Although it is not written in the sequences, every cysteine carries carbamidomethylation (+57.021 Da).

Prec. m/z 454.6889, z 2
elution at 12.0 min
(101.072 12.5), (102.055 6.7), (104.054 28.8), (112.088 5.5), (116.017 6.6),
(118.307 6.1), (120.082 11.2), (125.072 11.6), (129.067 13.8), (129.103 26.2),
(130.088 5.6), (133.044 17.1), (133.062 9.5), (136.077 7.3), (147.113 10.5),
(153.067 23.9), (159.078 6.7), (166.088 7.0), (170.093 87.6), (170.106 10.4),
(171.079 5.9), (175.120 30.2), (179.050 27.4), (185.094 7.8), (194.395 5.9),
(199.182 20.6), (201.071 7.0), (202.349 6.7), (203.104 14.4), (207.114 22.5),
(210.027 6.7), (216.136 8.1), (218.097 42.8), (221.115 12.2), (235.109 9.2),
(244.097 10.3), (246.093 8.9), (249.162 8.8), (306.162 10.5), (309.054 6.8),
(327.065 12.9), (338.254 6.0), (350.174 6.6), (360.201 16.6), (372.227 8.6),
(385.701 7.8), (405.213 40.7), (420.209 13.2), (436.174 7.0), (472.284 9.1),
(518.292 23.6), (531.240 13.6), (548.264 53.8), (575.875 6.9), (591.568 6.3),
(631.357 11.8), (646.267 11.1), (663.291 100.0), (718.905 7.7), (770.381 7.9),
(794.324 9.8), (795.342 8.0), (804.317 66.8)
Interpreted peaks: y1 at 175.120; y2 at 306.162; y3 at 420.209; y4 at 548.264; y5 at 663.291; y6 at 794.324; b2 at 246.093; y4-NH3 at 531.240; y5-NH3 at 646.267; a2 at 218.097; imm(Q) at 101.072; imm(M) at 104.054; imm(R-NH3) at 112.088
Proposed sequence: NMDQNMR
Confidence: 99%
Competing matches: -
Cleavages seen: 6 of 6
Protein: Uncharacterized protein (MARPO_0077s0041, A0A2R6WLL1)
Organism: Marchantia polymorpha
Precursor neutral mass: 907.363 Da
Stretches of unproven order: none

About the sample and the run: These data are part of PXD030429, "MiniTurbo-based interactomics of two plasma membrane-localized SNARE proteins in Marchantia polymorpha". The sample was sourced from Marchantia polymorpha. Protease used: trypsin. Data were collected with HCD fragmentation on Q Exactive.